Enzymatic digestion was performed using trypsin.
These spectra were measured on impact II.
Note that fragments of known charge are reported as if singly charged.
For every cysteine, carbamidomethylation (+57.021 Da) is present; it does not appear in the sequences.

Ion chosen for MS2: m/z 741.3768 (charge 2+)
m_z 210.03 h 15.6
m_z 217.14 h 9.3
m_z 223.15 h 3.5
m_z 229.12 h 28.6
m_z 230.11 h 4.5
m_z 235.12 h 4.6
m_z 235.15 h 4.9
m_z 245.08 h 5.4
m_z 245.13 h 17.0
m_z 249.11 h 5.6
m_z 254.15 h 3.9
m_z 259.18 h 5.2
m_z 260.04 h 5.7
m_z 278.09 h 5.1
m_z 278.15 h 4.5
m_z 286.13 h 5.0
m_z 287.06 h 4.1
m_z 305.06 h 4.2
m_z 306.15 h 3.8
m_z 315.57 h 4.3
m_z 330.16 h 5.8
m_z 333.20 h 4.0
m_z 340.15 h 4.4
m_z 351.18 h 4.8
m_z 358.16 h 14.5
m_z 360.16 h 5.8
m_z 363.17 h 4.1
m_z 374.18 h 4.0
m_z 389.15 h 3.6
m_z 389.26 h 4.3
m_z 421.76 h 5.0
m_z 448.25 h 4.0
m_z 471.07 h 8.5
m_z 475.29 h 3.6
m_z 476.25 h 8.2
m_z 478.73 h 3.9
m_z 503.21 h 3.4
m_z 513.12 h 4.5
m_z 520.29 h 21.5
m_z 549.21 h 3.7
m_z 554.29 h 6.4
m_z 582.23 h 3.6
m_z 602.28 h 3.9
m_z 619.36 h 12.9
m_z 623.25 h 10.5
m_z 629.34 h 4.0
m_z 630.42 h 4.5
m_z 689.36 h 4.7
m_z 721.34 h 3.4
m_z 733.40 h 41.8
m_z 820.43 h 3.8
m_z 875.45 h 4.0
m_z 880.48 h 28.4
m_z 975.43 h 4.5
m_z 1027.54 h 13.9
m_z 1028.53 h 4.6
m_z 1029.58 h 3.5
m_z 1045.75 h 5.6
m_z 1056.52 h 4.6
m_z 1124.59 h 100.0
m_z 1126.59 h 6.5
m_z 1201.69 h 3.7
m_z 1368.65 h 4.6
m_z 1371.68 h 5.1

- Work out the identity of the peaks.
  520.29 y4; 619.36 y5 +V; 733.40 y6 +N; 880.48 y7 +F; 1027.54 y8 +F; 1124.59 y9 +P; 229.12 b2 +ID; 358.16 b3 +E; 602.28 b5 +PF; 554.29 y9-17(2+); 340.15 b3-18; 330.16 a3; 217.14 int PF-28; 245.08 int DE; 245.13 int PF

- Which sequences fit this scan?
  IDEPFFNVMLTR
Estimated confidence: confident

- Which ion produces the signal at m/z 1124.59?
  You are looking at y9 at m/z 1124.59, which corresponds to the last 9 residues (PFFNVMLTR), charge 1+.

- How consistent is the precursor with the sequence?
  The calculated m/z equals 741.3765; accordingly, the error equals +0.4 ppm.

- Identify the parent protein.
  RNA-binding protein RMD9, mitochondrial (RMD9, P53140), residues 442 to 453.